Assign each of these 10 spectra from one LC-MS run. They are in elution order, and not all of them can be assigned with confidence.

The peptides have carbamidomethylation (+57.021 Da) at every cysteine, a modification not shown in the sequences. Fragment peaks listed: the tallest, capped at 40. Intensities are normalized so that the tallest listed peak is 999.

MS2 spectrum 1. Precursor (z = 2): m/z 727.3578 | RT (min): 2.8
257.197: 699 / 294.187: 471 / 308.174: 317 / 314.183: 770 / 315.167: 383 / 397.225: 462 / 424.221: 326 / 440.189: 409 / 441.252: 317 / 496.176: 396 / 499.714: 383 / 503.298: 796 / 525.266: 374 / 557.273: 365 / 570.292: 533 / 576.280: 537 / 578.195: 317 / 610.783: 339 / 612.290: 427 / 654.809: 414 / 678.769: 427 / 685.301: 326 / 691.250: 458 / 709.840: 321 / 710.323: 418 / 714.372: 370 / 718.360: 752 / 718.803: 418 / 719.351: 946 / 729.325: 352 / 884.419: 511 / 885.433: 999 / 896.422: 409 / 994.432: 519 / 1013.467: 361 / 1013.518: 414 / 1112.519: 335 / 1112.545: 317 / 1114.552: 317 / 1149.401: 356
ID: unidentified
Neutral mass: 1452.701 Da

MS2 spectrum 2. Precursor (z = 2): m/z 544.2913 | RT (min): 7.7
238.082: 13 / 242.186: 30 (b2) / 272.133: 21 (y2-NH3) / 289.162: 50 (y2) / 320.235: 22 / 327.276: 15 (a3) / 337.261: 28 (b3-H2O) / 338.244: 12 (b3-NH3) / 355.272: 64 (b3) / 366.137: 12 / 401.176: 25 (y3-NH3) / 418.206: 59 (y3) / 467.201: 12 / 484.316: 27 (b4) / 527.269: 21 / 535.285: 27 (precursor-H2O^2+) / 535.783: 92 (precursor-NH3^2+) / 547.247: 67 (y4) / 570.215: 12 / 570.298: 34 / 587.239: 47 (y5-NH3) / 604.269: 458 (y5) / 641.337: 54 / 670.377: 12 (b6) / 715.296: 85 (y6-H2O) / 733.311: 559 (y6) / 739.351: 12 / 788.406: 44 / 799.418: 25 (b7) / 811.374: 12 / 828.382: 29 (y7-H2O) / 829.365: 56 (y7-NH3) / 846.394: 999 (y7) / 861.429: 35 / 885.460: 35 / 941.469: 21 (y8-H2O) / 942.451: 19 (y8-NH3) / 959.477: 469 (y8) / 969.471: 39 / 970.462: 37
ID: KLLEGEENR
Confidence: high, 98%
Bonds covered: 7 of 8
Neutral mass: 1086.568 Da
Another precursor seems to contribute: SNPFAGASHAK [z=2] - y6 570.30, y7 641.34, y8 788.41, y9 885.46

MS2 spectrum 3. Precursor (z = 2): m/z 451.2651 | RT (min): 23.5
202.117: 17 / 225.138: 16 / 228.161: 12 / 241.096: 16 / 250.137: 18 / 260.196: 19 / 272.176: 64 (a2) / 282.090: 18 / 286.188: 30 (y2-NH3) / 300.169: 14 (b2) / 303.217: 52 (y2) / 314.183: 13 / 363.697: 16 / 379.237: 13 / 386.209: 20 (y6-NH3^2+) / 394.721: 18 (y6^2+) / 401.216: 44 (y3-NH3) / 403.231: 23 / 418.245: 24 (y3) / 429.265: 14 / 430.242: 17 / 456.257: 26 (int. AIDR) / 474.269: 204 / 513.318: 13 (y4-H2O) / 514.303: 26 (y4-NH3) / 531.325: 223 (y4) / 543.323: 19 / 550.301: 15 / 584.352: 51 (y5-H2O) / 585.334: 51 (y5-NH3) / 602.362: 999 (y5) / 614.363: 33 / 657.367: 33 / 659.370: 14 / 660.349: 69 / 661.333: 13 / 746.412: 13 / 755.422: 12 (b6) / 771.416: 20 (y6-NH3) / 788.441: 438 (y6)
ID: LWAIDRK
Confidence: high, 98%
Bonds covered: 6 of 6
Neutral mass: 900.516 Da

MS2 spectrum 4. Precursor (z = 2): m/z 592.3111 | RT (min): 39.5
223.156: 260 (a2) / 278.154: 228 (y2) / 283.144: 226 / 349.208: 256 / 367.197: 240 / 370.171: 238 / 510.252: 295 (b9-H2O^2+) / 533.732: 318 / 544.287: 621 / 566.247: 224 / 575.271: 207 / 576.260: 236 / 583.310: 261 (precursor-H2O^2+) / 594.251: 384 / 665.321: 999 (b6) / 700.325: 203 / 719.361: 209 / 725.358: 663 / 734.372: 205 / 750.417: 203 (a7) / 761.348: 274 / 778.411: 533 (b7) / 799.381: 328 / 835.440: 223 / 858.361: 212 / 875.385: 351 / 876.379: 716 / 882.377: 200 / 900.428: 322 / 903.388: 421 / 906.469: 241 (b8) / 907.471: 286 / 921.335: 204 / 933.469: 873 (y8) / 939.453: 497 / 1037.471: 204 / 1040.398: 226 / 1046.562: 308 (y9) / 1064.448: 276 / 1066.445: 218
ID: HLDEGLLQMK
Confidence: fairly high, 85%
Alternatives: something unlisted [very low, 15%]
Bonds covered: 5 of 9
Neutral mass: 1182.608 Da

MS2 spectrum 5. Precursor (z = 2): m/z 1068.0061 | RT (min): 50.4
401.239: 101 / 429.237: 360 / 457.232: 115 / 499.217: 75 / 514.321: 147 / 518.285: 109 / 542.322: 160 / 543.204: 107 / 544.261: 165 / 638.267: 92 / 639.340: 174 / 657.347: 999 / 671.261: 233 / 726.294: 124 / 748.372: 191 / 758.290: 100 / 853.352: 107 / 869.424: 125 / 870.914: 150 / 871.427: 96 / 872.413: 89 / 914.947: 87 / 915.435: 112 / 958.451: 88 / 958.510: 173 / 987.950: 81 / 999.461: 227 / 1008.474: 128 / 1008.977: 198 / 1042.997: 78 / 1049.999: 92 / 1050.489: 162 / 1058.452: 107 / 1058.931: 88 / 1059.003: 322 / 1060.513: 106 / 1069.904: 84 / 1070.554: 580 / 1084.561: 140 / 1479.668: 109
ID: unidentified
Neutral mass: 2133.998 Da

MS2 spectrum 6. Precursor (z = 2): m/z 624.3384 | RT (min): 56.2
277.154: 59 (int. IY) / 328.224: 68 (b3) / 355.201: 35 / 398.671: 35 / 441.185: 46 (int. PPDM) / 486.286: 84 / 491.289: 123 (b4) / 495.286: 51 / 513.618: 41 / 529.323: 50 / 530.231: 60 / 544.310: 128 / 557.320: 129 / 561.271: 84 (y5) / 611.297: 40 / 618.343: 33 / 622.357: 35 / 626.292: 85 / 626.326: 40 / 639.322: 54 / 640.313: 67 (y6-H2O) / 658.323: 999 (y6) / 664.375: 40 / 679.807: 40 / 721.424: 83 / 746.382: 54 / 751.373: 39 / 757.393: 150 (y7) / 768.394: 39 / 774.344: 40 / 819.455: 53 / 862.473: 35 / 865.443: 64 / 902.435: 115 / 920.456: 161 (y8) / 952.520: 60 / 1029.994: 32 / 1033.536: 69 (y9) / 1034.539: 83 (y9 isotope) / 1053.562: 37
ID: TLIYVPPDMAK
Confidence: fairly high, 95%
Bonds covered: 5 of 10
Neutral mass: 1246.662 Da

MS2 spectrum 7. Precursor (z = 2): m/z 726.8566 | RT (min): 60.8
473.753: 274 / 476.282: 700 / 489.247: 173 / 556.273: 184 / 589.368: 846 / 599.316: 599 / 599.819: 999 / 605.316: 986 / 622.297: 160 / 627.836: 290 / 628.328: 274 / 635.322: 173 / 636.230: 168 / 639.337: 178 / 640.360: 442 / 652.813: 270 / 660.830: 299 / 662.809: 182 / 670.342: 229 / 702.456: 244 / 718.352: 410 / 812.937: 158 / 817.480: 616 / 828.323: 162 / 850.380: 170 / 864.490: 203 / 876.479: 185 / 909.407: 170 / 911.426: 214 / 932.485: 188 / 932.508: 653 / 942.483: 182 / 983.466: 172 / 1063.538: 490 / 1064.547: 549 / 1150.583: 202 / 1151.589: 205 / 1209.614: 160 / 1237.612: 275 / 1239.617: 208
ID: unassigned
Neutral mass: 1451.699 Da

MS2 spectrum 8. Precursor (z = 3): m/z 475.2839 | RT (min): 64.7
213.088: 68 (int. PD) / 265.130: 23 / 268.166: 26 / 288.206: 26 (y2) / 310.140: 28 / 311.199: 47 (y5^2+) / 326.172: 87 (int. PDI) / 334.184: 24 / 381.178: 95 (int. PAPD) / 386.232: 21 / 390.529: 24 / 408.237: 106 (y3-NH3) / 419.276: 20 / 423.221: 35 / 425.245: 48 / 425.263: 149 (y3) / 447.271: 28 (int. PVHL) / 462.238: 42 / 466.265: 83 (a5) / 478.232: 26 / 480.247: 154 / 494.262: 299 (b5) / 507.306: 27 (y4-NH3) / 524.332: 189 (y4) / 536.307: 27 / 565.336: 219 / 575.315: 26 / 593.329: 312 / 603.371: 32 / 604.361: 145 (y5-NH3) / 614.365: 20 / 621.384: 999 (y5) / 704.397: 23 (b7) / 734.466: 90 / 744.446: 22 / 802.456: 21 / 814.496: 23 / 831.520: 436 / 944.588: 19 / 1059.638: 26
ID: IPAPDIPVPVHLR
Confidence: fairly high, 90%
Bonds covered: 6 of 12
Neutral mass: 1422.830 Da

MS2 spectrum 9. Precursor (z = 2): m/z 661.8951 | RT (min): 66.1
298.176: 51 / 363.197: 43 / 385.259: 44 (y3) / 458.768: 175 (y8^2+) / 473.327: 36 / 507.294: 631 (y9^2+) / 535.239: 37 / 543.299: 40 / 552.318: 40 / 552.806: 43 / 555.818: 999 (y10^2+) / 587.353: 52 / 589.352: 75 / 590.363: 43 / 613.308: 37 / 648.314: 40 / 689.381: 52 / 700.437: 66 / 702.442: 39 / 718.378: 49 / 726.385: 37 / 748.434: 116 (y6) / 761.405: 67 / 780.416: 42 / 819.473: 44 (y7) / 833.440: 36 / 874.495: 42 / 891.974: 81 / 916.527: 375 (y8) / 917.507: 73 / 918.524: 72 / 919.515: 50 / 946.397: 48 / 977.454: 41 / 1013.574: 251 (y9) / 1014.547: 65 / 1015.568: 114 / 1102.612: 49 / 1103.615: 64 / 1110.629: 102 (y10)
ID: VLPPPASYIPIR
Confidence: high, 98%
Bonds covered: 6 of 11
Neutral mass: 1321.776 Da

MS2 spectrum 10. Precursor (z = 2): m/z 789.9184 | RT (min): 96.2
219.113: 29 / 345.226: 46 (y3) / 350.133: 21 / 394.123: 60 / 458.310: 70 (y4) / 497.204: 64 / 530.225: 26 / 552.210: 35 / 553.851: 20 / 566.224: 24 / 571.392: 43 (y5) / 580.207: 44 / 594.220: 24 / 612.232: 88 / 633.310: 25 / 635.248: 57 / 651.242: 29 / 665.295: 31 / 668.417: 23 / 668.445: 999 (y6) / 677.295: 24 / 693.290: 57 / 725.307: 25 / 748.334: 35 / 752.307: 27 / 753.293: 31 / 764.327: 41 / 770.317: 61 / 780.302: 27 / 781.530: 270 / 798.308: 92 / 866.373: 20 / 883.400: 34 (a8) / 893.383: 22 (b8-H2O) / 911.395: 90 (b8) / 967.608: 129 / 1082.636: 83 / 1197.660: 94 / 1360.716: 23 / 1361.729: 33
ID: LANCM(ox)PAHPLLGIR
Confidence: medium, 65%
Alternatives: something unlisted [very low, 35%]
Neutral mass: 1577.822 Da

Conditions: The biological source of the sample is Adineta vaga. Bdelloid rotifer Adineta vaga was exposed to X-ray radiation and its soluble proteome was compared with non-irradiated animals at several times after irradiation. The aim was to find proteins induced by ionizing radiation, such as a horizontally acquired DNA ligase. Sample conditions: material: whole animal soluble protein extract. Digestion: trypsin. The mass spectrometer was timsTOF Pro.